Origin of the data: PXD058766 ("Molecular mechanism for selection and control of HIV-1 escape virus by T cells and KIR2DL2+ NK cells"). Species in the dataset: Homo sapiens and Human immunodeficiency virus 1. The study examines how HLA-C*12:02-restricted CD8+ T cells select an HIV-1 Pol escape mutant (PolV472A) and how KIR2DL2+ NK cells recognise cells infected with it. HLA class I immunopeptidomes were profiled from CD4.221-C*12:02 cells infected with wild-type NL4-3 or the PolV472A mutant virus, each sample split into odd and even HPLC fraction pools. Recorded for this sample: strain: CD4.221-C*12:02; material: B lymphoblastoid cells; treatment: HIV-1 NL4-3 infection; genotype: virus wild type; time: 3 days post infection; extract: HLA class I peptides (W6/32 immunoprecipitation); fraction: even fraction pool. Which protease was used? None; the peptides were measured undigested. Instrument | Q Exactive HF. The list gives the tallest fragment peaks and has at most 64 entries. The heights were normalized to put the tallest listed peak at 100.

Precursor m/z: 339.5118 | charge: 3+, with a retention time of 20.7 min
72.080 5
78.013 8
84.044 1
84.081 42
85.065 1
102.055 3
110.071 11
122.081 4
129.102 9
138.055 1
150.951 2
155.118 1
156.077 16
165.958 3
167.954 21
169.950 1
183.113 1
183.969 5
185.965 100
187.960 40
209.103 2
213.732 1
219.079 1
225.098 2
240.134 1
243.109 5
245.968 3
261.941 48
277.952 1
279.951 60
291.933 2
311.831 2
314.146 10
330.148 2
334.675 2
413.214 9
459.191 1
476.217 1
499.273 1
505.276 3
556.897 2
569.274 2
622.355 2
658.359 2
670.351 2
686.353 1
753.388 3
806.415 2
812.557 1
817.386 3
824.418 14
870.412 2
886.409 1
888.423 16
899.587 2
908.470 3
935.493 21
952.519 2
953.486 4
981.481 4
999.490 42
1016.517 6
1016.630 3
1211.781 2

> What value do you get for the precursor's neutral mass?
1015.514 Da [(m/z − 1.00728) × 3].

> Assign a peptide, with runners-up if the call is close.
KAM(+15.99)EKVASH - near certain, 99%

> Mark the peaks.
72.08	immonium V
84.04	immonium E-H2O
84.08	immonium K-NH3
102.06	immonium E
110.07	immonium H
156.08	y1
183.11	b2-NH3
225.10	y2-H2O
243.11	y2
314.15	y3
330.15	b3-NH3
413.21	y4
459.19	b4-NH3
476.22	b4
670.35	y6
686.35	b6-NH3
753.39	y7-CH4SO
817.39	y7
870.41	y8-H2O
888.42	y8
1016.52	precursor

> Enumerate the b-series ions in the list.
b4.

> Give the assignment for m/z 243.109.
Assignment for m/z 243.109: y2, i.e. the last 2 residues (SH), charge 1+.

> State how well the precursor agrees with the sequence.
The expected m/z is 339.5113, making the error +1.5 ppm.

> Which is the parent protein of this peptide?
Rho guanine nucleotide exchange factor TIAM2 (TIAM2, Q8IVF5, Homo sapiens), residues 1281 to 1289.